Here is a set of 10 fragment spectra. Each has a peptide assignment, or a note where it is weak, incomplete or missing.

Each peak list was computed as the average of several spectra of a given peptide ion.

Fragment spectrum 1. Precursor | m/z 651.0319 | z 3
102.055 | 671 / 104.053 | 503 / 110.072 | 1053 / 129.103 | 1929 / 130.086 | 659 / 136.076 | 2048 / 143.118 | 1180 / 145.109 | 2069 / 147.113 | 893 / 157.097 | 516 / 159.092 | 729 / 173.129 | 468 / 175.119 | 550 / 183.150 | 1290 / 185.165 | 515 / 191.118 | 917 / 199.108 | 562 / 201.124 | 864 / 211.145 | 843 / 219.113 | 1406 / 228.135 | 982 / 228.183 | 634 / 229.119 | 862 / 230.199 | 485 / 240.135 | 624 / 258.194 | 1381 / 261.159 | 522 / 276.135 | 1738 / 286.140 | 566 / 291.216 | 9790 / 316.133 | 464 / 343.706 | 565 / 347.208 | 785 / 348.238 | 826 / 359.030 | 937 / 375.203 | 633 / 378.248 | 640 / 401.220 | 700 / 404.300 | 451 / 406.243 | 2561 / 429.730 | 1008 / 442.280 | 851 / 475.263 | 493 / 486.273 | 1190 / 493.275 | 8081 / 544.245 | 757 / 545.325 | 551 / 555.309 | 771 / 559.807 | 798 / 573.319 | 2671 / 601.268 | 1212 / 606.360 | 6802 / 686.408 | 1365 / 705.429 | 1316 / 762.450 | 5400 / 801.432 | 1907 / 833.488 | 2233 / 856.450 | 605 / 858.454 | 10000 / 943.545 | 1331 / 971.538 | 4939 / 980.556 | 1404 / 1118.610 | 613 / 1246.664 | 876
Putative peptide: (+144.10)-IPSMLDGIFAGVISDK(+144.10) (prob. 0.99)
Order taken from the database: P2-S3
Peak annotations:
858.454 → b7
291.216 → y1
493.275 → y3
606.360 → y4
762.450 → y6
971.538 → b8
573.319 → b4
406.243 → y2
833.488 → y7
145.109 → cleaved tag
129.103 → internal-GV-CO
801.432 → b6
276.135 → internal-FAG
219.113 → internal-FA
980.556 → y8
258.194 → b1
686.408 → b5
943.545 → a8
705.429 → y5
601.268 → internal-PSMLDG
228.135 → internal-AGV
191.118 → internal-FA-CO
1246.664 → b11
201.124 → internal-IS
229.119 → internal-LD
442.280 → b3
555.309 → b4-H2O
544.245 → internal-PSMLD
375.203 → internal-FAGV
1118.610 → b9
286.140 → internal-LDG
545.325 → a4
261.159 → internal-IF
157.097 → internal-GV
104.053 → immonium M
475.263 → y3-H2O
230.199 → a1
173.129 → internal-IS-CO
316.133 → internal-PSM

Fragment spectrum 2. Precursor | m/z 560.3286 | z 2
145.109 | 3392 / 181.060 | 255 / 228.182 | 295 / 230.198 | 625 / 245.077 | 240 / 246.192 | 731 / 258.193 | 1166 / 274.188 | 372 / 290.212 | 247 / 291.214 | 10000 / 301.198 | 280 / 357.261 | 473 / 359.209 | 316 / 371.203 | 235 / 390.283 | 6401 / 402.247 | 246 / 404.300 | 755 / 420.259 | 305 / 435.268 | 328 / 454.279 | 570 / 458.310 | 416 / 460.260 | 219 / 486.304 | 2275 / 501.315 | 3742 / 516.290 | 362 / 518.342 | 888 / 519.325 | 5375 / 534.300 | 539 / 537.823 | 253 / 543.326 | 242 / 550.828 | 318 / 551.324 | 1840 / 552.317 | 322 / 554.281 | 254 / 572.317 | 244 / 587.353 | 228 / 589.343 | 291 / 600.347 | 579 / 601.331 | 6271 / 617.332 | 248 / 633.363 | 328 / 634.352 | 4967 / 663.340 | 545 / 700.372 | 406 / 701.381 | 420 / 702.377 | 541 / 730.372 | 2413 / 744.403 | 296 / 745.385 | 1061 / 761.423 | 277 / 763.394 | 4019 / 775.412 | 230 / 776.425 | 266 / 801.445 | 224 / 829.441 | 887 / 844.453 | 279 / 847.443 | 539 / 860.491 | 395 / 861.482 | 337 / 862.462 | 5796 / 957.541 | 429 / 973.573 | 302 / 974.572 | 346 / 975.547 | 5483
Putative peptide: (+144.10)-LVEDEVK(+144.10) (prob. 0.99)
Order taken from the database: none
Peak annotations:
291.214 → y1
390.283 → y2
601.331 → b4
862.462 → y6
519.325 → y3
634.352 → y4
763.394 → y5
501.315 → y3-H2O
145.109 → cleaved tag
730.372 → b5
486.304 → b3
551.324 → precursor-H2O²⁺
258.193 → b1
745.385 → y5-H2O
829.441 → b6
230.198 → a1
702.377 → a5
357.261 → b2
458.310 → a3
274.188 → y1-NH3
844.453 → y6-H2O
245.077 → internal-ED
801.445 → a6

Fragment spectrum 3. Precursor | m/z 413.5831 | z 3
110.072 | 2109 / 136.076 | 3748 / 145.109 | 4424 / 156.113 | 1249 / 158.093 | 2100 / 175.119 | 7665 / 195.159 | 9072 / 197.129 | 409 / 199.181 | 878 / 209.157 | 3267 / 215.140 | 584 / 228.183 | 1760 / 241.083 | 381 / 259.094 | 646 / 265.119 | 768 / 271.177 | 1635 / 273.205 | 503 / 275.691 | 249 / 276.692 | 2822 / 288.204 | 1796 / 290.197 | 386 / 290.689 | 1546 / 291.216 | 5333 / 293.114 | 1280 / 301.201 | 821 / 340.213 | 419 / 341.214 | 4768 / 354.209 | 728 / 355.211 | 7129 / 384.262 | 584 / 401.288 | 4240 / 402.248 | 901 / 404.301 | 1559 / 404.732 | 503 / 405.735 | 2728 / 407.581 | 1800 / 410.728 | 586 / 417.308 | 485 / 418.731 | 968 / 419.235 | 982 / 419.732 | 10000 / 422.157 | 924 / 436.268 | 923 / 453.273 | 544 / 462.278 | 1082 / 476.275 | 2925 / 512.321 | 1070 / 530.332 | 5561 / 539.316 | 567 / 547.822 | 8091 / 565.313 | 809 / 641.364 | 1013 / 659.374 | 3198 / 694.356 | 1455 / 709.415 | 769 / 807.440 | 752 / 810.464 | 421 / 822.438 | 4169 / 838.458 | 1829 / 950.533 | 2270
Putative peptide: (+144.10)-K(+144.10)YEEILR (prob. 0.99)
Order taken from the database: none
Peak annotations:
419.732 → b4²⁺
175.119 → y1
355.211 → b3²⁺
530.332 → y4
145.109 → cleaved tag
401.288 → y3
822.438 → y6
136.076 → immonium Y
209.157 → b1²⁺
659.374 → y5
476.275 → b5²⁺
158.093 → y1-NH3
838.458 → b4
407.581 → precursor-H2O³⁺
288.204 → y2
271.177 → y2-NH3
290.689 → b2²⁺
293.114 → internal-YE
512.321 → y4-H2O
641.364 → y5-H2O
422.157 → internal-YEE
709.415 → b3
265.119 → internal-YE-CO
259.094 → internal-EE
410.728 → b4-H2O²⁺
384.262 → y3-NH3
417.308 → b1
810.464 → a4
241.083 → internal-EE-H2O

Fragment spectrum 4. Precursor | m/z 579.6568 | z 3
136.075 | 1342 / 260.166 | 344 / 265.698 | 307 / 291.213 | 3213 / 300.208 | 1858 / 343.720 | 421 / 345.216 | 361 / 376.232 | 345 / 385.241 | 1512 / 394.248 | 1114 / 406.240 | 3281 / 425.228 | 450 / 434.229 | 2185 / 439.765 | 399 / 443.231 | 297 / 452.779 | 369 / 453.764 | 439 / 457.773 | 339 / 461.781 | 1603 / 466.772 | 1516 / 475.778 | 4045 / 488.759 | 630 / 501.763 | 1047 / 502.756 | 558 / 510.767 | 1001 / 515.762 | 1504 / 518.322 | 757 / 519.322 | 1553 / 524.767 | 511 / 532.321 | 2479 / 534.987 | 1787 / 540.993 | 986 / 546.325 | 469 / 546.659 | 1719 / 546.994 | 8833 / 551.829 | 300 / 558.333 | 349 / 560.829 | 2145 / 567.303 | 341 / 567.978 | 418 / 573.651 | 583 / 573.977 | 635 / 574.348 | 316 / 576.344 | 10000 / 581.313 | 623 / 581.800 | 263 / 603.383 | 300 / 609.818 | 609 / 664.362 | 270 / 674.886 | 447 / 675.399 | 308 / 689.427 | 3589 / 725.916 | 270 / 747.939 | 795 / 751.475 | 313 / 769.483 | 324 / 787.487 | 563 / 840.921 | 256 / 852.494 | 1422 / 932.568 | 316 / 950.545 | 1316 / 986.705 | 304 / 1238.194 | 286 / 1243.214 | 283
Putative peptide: (+144.10)-K(+144.10)IS(+79.97)STYLGIDK(+144.10) (prob. 0.90); alternatively (+144.10)-K(+144.10)ISS(+79.97)TYLGIDK(+144.10) (prob. 0.05)
Order taken from the database: K1-I2, S3-T5
Peak annotations under the best match:
576.344 → y4
546.994 → precursor-H3PO4³⁺
475.778 → b6-H3PO4²⁺
689.427 → y5
406.240 → y2
291.213 → y1
532.321 → b7-H3PO4²⁺
434.229 → b5-H2O²⁺
560.829 → b8-H3PO4²⁺
300.208 → b3-H3PO4²⁺
519.322 → y3
515.762 → b6-H2O²⁺
852.494 → y6
136.075 → immonium Y
950.545 → b6-H3PO4
394.248 → b5-H3PO4²⁺
573.977 → precursor-NH3³⁺
581.313 → b7²⁺
609.818 → b8²⁺
573.651 → precursor-H2O³⁺
787.487 → b5-H3PO4
524.767 → b6²⁺
674.886 → b10-H3PO4²⁺
343.720 → b4-H3PO4²⁺
345.216 → y5²⁺
558.333 → y4-H2O
260.166 → y3²⁺
675.399 → b10-H3PO4²⁺ 13C
265.698 → b2²⁺
443.231 → b5²⁺

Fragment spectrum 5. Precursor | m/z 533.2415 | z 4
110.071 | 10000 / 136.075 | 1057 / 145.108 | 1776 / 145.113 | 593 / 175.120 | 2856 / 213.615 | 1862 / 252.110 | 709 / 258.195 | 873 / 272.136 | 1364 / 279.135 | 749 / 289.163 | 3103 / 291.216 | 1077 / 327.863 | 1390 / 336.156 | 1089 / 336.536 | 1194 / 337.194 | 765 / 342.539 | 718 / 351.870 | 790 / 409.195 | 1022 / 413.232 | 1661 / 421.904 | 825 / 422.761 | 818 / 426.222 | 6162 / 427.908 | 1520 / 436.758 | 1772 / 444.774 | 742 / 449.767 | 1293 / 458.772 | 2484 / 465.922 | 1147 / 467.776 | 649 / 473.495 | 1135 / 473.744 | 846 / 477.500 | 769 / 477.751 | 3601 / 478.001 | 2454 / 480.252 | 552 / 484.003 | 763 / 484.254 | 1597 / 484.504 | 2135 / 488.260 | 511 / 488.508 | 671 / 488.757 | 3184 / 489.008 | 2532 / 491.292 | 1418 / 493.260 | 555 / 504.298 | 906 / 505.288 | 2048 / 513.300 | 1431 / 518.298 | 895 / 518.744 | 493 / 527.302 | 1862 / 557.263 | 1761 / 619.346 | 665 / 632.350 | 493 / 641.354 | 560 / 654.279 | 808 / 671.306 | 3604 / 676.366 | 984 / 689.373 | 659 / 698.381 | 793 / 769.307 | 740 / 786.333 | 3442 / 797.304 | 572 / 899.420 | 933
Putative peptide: (+144.10)-IS(+79.97)TS(+79.97)K(+144.10)EHLDNMHNR (prob. 0.45); alternatively (+144.10)-IST(+79.97)S(+79.97)K(+144.10)EHLDNMHNR (prob. 0.30); alternatively (+144.10)-IS(+79.97)T(+79.97)SK(+144.10)EHLDNMHNR (prob. 0.25)
Peak annotations under the best match:
110.071 → immonium H
426.222 → y3
671.306 → y5
786.333 → y6
289.163 → y2
175.120 → y1
213.615 → y3²⁺
145.108 → cleaved tag
557.263 → y4
272.136 → y2-NH3
336.156 → y5²⁺
409.195 → y3-NH3
899.420 → y7
258.195 → b1
654.279 → y5-NH3
279.135 → y4²⁺
769.307 → y6-NH3
252.110 → internal-HN
518.744 → y8²⁺

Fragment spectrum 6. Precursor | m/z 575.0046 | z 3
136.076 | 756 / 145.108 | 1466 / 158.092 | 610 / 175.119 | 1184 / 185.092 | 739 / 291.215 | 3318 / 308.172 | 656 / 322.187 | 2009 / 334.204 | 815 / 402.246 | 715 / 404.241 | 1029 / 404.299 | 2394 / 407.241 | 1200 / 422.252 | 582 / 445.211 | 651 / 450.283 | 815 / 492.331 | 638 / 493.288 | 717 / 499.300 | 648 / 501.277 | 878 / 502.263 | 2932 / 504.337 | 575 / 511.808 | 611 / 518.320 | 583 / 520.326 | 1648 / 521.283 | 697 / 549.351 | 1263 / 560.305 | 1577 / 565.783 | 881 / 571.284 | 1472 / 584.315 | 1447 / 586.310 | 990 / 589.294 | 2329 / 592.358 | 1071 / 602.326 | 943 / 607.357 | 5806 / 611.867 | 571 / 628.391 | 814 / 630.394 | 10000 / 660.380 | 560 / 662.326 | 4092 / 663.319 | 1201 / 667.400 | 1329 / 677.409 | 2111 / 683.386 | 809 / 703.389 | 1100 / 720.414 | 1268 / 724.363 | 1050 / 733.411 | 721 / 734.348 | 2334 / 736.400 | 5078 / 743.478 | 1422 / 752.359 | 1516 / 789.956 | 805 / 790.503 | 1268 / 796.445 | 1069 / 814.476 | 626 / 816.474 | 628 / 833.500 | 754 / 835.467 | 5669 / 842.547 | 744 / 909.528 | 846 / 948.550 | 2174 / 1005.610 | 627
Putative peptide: (+144.10)-LNETVLLEYGK(+144.10)R (prob. 0.90)
Order taken from the database: N2-E3, G10-K11
Peak annotations:
145.108 → cleaved tag
584.315 → b4-H2O
667.400 → y4
175.119 → y1
796.445 → y5
602.326 → b4
501.277 → b3
909.528 → y6
334.204 → y4²⁺
683.386 → b5-H2O
136.076 → immonium Y
733.411 → y11²⁺
814.476 → b6
511.808 → y7²⁺
158.092 → y1-NH3
504.337 → y3
611.867 → y9²⁺

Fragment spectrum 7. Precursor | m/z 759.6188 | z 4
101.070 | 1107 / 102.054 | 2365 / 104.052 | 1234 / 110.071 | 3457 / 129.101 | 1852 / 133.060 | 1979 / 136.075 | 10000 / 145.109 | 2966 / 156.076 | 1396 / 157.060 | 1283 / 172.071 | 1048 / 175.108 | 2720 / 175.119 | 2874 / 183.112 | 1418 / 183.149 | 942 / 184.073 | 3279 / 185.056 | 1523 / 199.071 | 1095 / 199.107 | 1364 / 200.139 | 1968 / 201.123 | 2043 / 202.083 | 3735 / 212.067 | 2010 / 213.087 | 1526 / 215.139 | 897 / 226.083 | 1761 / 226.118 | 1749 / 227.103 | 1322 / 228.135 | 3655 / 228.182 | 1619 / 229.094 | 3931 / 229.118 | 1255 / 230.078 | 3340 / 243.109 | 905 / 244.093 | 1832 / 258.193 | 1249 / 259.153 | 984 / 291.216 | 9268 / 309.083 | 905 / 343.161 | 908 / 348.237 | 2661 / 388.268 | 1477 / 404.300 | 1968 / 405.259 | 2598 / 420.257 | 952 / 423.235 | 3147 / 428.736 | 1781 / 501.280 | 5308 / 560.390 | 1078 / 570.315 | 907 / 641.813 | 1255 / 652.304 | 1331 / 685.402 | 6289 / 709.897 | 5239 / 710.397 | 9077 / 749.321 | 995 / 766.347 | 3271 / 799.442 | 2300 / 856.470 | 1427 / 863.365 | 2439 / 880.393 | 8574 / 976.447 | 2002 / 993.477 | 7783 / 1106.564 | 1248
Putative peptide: (+144.10)-LNEALNGSGANDINSNSNILNNNDFTR (prob. 0.90)
Order taken from the database: N2-E3, A4-L5, S8-N18, N23-D24, F25-T26
Peak annotations:
880.393 → y7
993.477 → y8
685.402 → b5
501.280 → b3
202.083 → internal-GSG
184.073 → internal-GSG-H2O
766.347 → y6
423.235 → y3
145.109 → cleaved tag
175.119 → y1
863.365 → y7-NH3
102.054 → immonium E
799.442 → b6
976.447 → y8-NH3
856.470 → b7
652.304 → y5
258.193 → b1
1106.564 → y9
749.321 → y6-NH3
343.161 → internal-NDI
243.109 → internal-GAN

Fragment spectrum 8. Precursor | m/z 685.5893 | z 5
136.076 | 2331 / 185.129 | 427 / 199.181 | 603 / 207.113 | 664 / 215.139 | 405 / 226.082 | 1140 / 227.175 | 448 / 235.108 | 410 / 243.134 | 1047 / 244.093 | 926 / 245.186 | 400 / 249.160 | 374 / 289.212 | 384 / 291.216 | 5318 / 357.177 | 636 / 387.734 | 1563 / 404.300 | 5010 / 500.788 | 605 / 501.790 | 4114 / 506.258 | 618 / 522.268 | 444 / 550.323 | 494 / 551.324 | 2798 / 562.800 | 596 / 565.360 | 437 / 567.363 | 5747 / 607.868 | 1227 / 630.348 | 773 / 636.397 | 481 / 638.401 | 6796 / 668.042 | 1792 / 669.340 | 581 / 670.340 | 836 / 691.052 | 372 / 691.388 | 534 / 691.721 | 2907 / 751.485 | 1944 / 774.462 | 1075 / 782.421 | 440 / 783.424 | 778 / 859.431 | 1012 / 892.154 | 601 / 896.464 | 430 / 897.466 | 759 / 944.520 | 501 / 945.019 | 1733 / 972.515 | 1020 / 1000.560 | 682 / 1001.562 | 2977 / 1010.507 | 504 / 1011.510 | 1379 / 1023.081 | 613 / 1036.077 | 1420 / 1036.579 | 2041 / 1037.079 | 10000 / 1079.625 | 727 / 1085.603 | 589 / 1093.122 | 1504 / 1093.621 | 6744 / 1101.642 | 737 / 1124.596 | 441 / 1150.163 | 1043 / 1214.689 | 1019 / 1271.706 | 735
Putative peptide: (+144.10)-K(+144.10)LEDIDVLPYREELALIENMLAYLK(+144.10) (prob. 0.99)
Order taken from the database: K1-D4, I5-D6, P9-E13, E18-N19
Peak annotations:
1037.079 → b15²⁺
638.401 → y4
1093.621 → b16²⁺
567.363 → y3
291.216 → y1
404.300 → y2
501.790 → b6²⁺
1001.562 → b14²⁺
691.721 → b15³⁺
551.324 → b7²⁺
136.076 → immonium Y
751.485 → y5
668.042 → b14³⁺
945.019 → b13²⁺
387.734 → b4²⁺
607.868 → b8²⁺
226.082 → internal-EN-H2O
774.462 → b4
243.134 → internal-LE
1150.163 → b17²⁺
244.093 → internal-EN
630.348 → b13³⁺
1101.642 → b7
1271.706 → b19²⁺
207.113 → internal-AY-CO
357.177 → internal-IEN
199.181 → internal-LI-CO
227.175 → internal-LI
185.129 → internal-LA
235.108 → internal-AY
215.139 → internal-LE-CO

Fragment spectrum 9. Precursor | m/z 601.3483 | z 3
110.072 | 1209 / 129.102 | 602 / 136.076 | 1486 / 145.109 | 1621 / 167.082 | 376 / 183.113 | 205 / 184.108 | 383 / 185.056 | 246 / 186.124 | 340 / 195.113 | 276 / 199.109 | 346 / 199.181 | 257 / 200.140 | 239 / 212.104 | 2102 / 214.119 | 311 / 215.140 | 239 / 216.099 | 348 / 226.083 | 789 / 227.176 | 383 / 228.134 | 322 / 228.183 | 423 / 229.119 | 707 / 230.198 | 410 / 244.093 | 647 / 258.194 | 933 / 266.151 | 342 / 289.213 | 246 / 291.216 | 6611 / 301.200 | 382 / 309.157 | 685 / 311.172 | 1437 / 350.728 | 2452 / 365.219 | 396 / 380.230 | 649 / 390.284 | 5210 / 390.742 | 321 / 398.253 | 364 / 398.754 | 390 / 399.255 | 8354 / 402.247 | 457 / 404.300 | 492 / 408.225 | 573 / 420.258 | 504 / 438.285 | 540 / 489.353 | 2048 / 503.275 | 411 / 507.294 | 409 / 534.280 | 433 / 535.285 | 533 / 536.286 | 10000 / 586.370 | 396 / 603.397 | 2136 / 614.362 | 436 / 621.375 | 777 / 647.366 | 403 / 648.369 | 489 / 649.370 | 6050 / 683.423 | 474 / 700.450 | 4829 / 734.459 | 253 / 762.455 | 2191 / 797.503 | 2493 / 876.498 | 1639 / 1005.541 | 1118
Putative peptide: (+144.10)-LYDLLNEPPNVVK(+144.10) (prob. 0.99)
Order taken from the database: Y2-D3
Peak annotations:
536.286 → b3
399.255 → y6²⁺
291.216 → y1
649.370 → b4
390.284 → y2
700.450 → y5
797.503 → y6
350.728 → y5²⁺
762.455 → b5
603.397 → y4
212.104 → internal-PN
489.353 → y3
876.498 → b6
145.109 → cleaved tag
136.076 → immonium Y
311.172 → internal-PNV
1005.541 → b7
258.194 → b1
226.083 → internal-NE-H2O
621.375 → a4
229.119 → internal-DL
309.157 → internal-PPN
244.093 → internal-NE
408.225 → internal-PPNV
683.423 → y5-NH3
230.198 → a1
507.294 → internal-PPNVV
586.370 → y4-NH3
184.108 → internal-PN-CO
227.176 → internal-LL
216.099 → internal-NE-CO
186.124 → internal-NV-CO
228.134 → internal-LN
390.742 → y6-NH3²⁺
214.119 → internal-NV
195.113 → internal-PP
199.181 → internal-LL-CO
734.459 → a5
200.140 → internal-LN-CO

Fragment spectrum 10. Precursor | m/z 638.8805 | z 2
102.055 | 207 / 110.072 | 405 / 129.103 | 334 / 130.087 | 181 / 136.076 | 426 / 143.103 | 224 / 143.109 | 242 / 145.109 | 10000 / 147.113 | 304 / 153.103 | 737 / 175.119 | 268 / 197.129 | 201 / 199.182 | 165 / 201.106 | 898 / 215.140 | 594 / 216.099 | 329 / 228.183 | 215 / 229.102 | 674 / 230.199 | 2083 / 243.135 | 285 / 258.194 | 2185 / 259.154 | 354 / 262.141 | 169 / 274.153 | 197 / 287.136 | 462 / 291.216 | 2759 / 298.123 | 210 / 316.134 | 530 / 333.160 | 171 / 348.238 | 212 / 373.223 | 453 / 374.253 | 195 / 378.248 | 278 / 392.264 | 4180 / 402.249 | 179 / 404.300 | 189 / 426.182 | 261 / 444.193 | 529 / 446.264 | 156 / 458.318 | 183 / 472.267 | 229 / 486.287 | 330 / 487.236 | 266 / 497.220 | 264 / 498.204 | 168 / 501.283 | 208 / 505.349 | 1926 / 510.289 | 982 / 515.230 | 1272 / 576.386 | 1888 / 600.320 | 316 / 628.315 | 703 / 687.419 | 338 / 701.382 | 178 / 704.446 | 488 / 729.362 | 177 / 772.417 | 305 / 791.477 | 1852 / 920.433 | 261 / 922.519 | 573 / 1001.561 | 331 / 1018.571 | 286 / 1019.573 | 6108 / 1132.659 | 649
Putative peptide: (+144.10)-IPMSQAITK(+144.10) (prob. 0.99)
Order taken from the database: none
Peak annotations:
145.109 → cleaved tag
1019.573 → y8
392.264 → y2
291.216 → y1
258.194 → b1
230.199 → a1
505.349 → y3
576.386 → y4
791.477 → y6
515.230 → internal-PMSQA
510.289 → y8²⁺
201.106 → internal-PM-CO
628.315 → internal-PMSQAI
229.102 → internal-PM
215.140 → internal-IT
922.519 → y7
316.134 → internal-PMS
444.193 → internal-PMSQ
704.446 → y5
287.136 → internal-SQA
687.419 → y5-NH3
1001.561 → y8-H2O
486.287 → b3
216.099 → internal-SQ
772.417 → b6
298.123 → internal-PMS-H2O
501.283 → y8-H2O²⁺
197.129 → internal-IT-H2O
374.253 → y2-H2O
701.382 → b5

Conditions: The material is from Plasmodium falciparum. Precursors were fragmented using HCD.